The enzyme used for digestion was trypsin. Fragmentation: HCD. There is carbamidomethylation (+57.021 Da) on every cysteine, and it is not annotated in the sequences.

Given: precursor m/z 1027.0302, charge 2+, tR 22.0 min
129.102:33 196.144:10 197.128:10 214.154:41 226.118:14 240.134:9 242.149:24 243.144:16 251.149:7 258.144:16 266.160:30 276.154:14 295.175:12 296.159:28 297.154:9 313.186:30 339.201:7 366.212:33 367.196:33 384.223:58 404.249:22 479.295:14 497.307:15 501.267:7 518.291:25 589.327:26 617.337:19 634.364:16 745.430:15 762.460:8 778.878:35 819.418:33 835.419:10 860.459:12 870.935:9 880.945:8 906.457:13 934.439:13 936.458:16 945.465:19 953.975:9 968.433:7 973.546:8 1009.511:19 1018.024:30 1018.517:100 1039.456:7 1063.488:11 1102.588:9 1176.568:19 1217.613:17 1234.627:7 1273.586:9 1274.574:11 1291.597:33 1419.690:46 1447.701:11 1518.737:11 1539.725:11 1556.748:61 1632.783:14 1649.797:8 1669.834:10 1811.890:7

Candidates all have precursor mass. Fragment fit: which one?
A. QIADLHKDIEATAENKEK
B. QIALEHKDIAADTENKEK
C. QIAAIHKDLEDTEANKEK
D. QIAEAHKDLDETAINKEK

Answer: C, QIAAIHKDLEDTEANKEK. Count of matched b and y ions: 12 for A, 11 for B, 26 for C and 10 for D.

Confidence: 0.99
Fragment assignments: y2 at 276.154 | y3 at 404.249 | y4 at 518.291 | y5 at 589.327 | y7 at 819.418 | y8 at 934.439 | y9 at 1063.488 | y10 at 1176.568 | y11 at 1291.597 | y12 at 1419.690 | y13 at 1556.748 | y13^2+ at 778.878 | y14 at 1669.834 | y14^2+ at 835.419 | y15^2+ at 870.935 | y16 at 1811.890 | y16^2+ at 906.457 | b2 at 242.149 | b3 at 313.186 | b4 at 384.223 | b5 at 497.307 | b6 at 634.364 | b7 at 762.460 | b11 at 1234.627 | b15 at 1649.797 | b17^2+ at 953.975 | y1-18 at 129.102 | y2-18 at 258.144 | y4-17 at 501.267 | y11-18 at 1273.586 | y11-17 at 1274.574 | y13-17 at 1539.725 | b3-18 at 295.175 | b3-17 at 296.159 | b4-18 at 366.212 | b4-17 at 367.196 | b5-18 at 479.295 | b6-17 at 617.337 | b7-17 at 745.430 | b8-17 at 860.459 | b9-17 at 973.546 | b10-17 at 1102.588 | b11-17 at 1217.613 | b13-17 at 1447.701 | b14-17 at 1518.737 | b15-17 at 1632.783 | b16-17^2+ at 880.945 | b17-17^2+ at 945.465 | a2 at 214.154 | precursor-18^2+ at 1018.024 | precursor-17^2+ at 1018.517 | internal NK at 243.144 | internal IH at 251.149 | internal HK at 266.160